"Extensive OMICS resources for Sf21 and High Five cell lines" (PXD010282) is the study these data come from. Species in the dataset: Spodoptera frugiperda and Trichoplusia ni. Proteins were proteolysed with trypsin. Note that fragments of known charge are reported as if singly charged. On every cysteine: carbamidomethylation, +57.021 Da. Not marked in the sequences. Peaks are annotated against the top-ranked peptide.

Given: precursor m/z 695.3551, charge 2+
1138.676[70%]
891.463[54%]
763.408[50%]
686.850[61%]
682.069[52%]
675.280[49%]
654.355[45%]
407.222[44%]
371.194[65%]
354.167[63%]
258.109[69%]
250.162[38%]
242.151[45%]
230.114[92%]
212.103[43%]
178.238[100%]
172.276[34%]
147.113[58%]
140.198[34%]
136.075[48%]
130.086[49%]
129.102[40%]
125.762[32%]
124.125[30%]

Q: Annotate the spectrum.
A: [(147.113, "y1"), (763.408, "y6"), (891.463, "y7"), (258.109, "b2"), (371.194, "b3"), (129.102, "y1-18"), (130.086, "y1-17"), (354.167, "b3-17"), (230.114, "a2"), (686.850, "parent-17^2"), (242.151, "internal-LQ")]

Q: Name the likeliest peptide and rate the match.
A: QELQQELNM(ox)LK [99%]

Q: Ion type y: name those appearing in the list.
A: y1, y6 and y7.